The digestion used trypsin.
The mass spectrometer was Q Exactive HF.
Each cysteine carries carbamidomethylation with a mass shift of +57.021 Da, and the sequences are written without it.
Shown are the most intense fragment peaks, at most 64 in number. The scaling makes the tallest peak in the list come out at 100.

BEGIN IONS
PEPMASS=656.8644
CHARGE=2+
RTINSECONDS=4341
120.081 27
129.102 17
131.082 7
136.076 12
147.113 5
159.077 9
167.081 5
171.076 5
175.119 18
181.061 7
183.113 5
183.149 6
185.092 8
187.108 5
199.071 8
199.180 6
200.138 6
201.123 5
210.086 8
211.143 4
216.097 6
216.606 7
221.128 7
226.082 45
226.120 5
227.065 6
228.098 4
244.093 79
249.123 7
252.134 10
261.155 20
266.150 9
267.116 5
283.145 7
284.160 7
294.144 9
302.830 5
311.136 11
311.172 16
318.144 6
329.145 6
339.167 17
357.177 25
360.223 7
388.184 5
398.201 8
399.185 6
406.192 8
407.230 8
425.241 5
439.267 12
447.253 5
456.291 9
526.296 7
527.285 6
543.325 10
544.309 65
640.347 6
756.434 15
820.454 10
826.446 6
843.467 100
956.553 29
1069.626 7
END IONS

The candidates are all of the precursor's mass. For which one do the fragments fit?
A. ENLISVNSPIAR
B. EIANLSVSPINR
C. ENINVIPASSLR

Candidate A: ENLISVNSPIAR. The matched b and y ions number 9 for A, 1 for B and 5 for C.

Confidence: confident, 99%
Fragment matches: 175.119: y1; 456.291: y4; 543.325: y5; 756.434: y7; 843.467: y8; 956.553: y9; 1069.626: y10; 244.093: b2; 357.177: b3; 439.267: y4-NH3; 526.296: y5-NH3; 826.446: y8-NH3; 226.082: b2-H2O; 227.065: b2-NH3; 339.167: b3-H2O; 216.097: a2; 167.081: int(SP-H2O); 183.113: int(IS-H2O); 183.149: int(PI-CO); 185.092: int(SP); 187.108: int(SV); 201.123: int(IS); 211.143: int(PI); 388.184: int(SVNS); 398.201: int(VNSP)
Probable second peptide in the scan: ASSTFYIPSVNK, charge 2, m/z 657.34; its peaks: 147.113: y1; 159.077: b2; 261.155: y2; 360.223: y3; 447.253: y4; 544.309: y5; 820.454: y7